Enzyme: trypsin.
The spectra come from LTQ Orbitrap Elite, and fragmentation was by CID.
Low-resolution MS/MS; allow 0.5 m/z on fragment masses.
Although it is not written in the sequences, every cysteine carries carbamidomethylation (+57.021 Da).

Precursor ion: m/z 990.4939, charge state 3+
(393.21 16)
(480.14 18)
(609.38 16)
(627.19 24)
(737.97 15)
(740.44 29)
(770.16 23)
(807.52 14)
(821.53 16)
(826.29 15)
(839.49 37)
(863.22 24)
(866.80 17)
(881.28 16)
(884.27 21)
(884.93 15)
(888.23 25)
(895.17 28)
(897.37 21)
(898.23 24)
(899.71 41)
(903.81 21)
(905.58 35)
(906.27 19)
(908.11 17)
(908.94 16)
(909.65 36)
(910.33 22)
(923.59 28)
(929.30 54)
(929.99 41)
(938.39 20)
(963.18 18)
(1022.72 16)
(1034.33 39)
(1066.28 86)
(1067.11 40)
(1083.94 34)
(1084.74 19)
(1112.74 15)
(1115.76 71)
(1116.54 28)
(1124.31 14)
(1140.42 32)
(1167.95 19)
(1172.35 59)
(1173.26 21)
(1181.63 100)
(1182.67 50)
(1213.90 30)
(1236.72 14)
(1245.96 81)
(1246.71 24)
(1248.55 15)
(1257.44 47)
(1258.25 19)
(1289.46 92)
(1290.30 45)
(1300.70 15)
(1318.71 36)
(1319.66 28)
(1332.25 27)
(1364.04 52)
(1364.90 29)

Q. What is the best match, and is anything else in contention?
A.
  AIAHSFLVSADM[Oxidation]AHAIHPNYPSLHEPK (0.98)

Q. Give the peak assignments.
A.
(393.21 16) b4
(480.14 18) b5
(609.38 16) b6-H2O
(627.19 24) b6
(737.97 15) ?
(740.44 29) b7
(770.16 23) b15²⁺
(807.52 14) y7
(821.53 16) b8-H2O
(826.29 15) b16²⁺
(839.49 37) b8
(863.22 24) ?
(866.80 17) b24³⁺
(881.28 16) ?
(884.27 21) ?
(884.93 15) ?
(888.23 25) ?
(895.17 28) b17²⁺
(897.37 21) ?
(898.23 24) ?
(899.71 41) ?
(903.81 21) ?
(905.58 35) y24³⁺
(906.27 19) ?
(908.11 17) ?
(908.94 16) ?
(909.65 36) b25³⁺
(910.33 22) ?
(923.59 28) ?
(929.30 54) y25³⁺ or y16²⁺
(929.99 41) ?
(938.39 20) ?
(963.18 18) ?
(1022.72 16) y18²⁺
(1034.33 39) ?
(1066.28 86) y19²⁺
(1067.11 40) ?
(1083.94 34) ?
(1084.74 19) ?
(1112.74 15) b11
(1115.76 71) y20²⁺
(1116.54 28) ?
(1124.31 14) ?
(1140.42 32) ?
(1167.95 19) ?
(1172.35 59) y21²⁺
(1173.26 21) ?
(1181.63 100) y10
(1182.67 50) y10 iso1
(1213.90 30) ?
(1236.72 14) ?
(1245.96 81) y22²⁺
(1246.71 24) ?
(1248.55 15) ?
(1257.44 47) ?
(1258.25 19) ?
(1289.46 92) y23²⁺
(1290.30 45) ?
(1300.70 15) y11-H2O
(1318.71 36) y11
(1319.66 28) y11 iso1
(1332.25 27) ?
(1364.04 52) b25²⁺
(1364.90 29) ?

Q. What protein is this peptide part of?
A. M18 family aminopeptidase (MXAN_2382, Q1D9S1, Myxococcus xanthus), residues 322 to 348.